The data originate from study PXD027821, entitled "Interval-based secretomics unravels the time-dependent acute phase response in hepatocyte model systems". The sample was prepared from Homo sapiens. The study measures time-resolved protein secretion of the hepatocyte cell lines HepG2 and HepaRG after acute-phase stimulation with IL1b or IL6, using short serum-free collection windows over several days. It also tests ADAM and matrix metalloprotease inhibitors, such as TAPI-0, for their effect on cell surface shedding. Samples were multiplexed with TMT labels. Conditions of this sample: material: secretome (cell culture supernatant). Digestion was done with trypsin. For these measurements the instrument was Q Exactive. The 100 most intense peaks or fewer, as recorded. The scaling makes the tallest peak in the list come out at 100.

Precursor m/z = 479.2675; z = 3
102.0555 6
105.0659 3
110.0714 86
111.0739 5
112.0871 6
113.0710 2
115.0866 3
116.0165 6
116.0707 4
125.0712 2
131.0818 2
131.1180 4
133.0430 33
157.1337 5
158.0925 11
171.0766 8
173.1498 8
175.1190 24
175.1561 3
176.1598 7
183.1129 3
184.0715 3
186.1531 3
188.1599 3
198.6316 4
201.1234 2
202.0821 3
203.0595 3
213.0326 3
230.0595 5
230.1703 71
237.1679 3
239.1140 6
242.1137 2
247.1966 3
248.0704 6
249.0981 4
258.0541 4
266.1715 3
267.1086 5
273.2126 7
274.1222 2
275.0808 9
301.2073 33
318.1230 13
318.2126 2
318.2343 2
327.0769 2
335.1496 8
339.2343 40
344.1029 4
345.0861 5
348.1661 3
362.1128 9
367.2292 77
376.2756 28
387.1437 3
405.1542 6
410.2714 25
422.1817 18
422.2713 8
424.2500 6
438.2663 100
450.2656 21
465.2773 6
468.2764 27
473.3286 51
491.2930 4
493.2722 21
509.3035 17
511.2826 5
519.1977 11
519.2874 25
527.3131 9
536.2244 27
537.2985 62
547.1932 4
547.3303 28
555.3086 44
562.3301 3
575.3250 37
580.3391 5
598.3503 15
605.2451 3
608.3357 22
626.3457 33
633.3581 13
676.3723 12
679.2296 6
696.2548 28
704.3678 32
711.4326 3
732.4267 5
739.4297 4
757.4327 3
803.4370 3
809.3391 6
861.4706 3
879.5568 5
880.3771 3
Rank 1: [+229.1629]-AHHEVC[+57.0215]PK[+229.1629] - 0.99
Monoisotopic mass: 1434.7807 Da
Precursor mass error: -0.1 ppm
Cleavages seen: 7 of 7
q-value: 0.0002
Species: Homo sapiens
Neutral mass: 1434.781 Da
Residues the ladder does not order: none
Fragment assignments:
438.2663 → b2
110.0714 → immonium H
230.1703 → cleaved tag
473.3286 → y2
575.3250 → b3
133.0430 → immonium C(cam)
301.2073 → b1
704.3678 → b4
376.2756 → y1
547.3303 → a3
410.2714 → a2
633.3581 → y3
676.3723 → a4
273.2126 → a1
102.0555 → immonium E
111.0739 → immonium H 13C
732.4267 → y4
237.1679 → y2^2
803.4370 → b5
861.4706 → y5